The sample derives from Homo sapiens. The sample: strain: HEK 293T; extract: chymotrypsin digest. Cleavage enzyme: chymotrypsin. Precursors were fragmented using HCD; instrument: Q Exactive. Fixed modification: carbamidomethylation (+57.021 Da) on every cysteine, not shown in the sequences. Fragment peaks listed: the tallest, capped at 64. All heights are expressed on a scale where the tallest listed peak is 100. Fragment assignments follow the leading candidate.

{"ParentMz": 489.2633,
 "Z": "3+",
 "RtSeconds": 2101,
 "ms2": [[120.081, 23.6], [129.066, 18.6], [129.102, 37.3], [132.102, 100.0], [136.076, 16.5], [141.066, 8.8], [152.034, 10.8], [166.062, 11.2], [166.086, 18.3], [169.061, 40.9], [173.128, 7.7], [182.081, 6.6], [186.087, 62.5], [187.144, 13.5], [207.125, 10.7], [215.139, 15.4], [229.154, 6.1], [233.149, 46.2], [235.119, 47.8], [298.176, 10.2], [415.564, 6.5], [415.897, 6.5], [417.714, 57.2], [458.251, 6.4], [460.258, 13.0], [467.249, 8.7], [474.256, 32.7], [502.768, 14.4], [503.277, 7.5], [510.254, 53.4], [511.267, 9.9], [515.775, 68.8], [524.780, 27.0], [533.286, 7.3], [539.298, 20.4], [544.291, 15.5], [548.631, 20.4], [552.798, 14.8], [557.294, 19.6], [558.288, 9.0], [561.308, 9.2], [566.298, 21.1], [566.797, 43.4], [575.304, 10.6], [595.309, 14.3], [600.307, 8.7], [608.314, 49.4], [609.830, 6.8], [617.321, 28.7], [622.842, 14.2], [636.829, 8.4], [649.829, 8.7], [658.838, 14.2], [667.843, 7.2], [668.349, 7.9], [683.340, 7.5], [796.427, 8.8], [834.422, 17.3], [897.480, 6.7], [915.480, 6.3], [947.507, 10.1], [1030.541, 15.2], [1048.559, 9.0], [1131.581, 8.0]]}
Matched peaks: 132.102 y1; 169.061 b2-17; 186.087 b2; 207.125 int PH-28; 215.139 y2-18; 233.149 y2; 235.119 int PH; 458.251 y8-18^2+; 467.249 y8^2+; 510.254 b9^2+; 533.286 b5; 558.288 b10-17^2+; 566.797 b10^2+; 608.314 b11-18^2+; 617.321 b11^2+; 658.838 b12-18^2+; 667.843 b12^2+; 668.349 b12^2+ iso1; 915.480 y8-18
Best candidate: GQPHLSRQDLTTL (0.99)
Molecular formula: C62H104N20O21 | Explained intensity: 44% | Cleavages seen: 6 of 12 | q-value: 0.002 | Precursor neutral mass: 1464.768 Da | Residues the ladder does not order: G1-Q2, P3-L5, S6-D9